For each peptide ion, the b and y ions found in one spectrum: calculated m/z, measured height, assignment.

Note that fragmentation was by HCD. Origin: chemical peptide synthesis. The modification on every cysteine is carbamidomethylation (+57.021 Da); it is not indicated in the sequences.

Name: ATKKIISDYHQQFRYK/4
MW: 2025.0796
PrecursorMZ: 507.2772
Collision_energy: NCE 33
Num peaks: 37
147.1128 17 y1
173.0921 13 b2
219.1549 1 b6+++
271.6867 5 b5++
301.1870 3 b3
310.1761 5 y2
328.2287 6 b6++
336.1788 5 y7+++
386.5486 3 b10+++
390.5332 13 y8+++
428.8755 1 y9+++
429.2820 10 b4
435.2350 11 y6++
457.8862 4 y10+++
466.2773 9 y3
495.5809 2 y11+++
503.7645 35 y7++
510.7899 2 b9++
542.3661 19 b5
572.9775 2 b14+++
575.9739 10 y13+++
579.3193 8 b10++
585.2961 55 y8++
613.3456 24 y4
618.6722 21 y14+++
627.3320 2 b15+++
642.8096 21 y9++
652.3548 14 y15+++
655.4501 2 b6
686.3256 100 y10++
741.4042 28 y5
742.8677 37 y11++
799.4097 23 y12++
863.4572 23 y13++
869.4628 27 y6
1006.5217 5 y7
1371.6440 2 y10

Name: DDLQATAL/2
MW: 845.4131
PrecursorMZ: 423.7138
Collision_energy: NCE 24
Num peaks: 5
132.1019 89 y1
231.0612 39 b2
616.3665 26 y6
715.3257 100 b7
731.3934 2 y7

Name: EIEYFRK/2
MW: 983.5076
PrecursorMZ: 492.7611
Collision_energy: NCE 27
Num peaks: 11
147.1128 10 y1
243.1339 19 b2
303.2139 8 y2
307.1765 8 y4++
371.6978 11 y5++
372.1765 4 b3
428.2398 19 y6++
450.2823 27 y3
613.3456 54 y4
742.3882 100 y5
838.4094 10 b6

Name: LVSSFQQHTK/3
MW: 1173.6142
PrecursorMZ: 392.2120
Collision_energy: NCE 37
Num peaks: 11
147.1128 77 y1
213.1598 31 b2
248.1605 86 y2
385.2194 100 y3
394.7061 16 y6++
438.2221 6 y7++
513.2780 37 y4
641.3365 36 y5
788.4050 31 y6
875.4370 7 y7
962.4690 5 y8

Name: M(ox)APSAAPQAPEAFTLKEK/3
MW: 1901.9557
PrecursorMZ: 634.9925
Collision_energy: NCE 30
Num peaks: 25
147.1128 16 y1
219.0798 47 b2
276.1554 4 y2
404.2504 6 y3
418.7475 4 y7++
474.2017 7 b5
517.3344 5 y4
531.7951 82 y9++
545.2388 38 b6
567.3137 6 y10++
618.3821 10 y5
679.8694 54 y12++
715.3879 16 y13++
750.9065 8 y14++
765.4505 11 y6
770.3502 8 b8
794.4225 13 y15++
836.4876 21 y7
841.3873 11 b9
842.9489 100 y16++
965.5302 10 y8
1062.5830 70 y9
1133.6201 15 y10
1261.6787 4 y11
1358.7314 25 y12

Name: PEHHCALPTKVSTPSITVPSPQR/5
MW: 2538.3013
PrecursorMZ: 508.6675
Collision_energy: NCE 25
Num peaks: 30
175.1190 3 y1
200.6188 3 y3++
227.1026 1 b2
292.6612 61 y5++
303.1775 1 y2
331.1292 1 b5++
342.1954 2 y6++
364.1616 1 b3
366.6477 6 b6++
400.2303 21 y3
423.1898 18 b7++
471.7162 1 b8++
486.9101 2 b13+++
487.2623 14 y4
501.2205 1 b4
519.2610 4 b14+++
548.2717 19 b15+++
584.3151 100 y5
585.9664 3 b16+++
619.6490 15 b17+++
635.8217 1 b11++
679.3377 2 b12++
683.3835 3 y6
729.8616 4 b13++
732.2882 2 b6
784.4312 2 y7
821.9039 19 b15++
845.3723 5 b7
878.4460 6 b16++
928.9698 4 b17++

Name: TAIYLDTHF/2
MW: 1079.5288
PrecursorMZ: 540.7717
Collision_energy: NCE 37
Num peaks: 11
166.0863 5 y1
173.0921 97 b2
286.1761 16 b3
303.1452 100 y2
398.1872 1 y6++
404.1928 52 y3
519.2198 34 y4
632.3038 45 y5
795.3672 52 y6
908.4512 13 y7
979.4883 2 y8

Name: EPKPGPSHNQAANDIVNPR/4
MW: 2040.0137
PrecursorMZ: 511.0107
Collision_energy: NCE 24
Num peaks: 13
243.1452 5 y4++
255.1396 3 b5++
272.1717 11 y2
386.2146 36 y3
485.2831 100 y4
511.5903 5 y14+++
598.3671 8 y5
607.7993 11 b12++
664.8207 6 b13++
713.3940 4 y6
722.3342 56 b14++
778.8762 16 b15++
827.4370 4 y7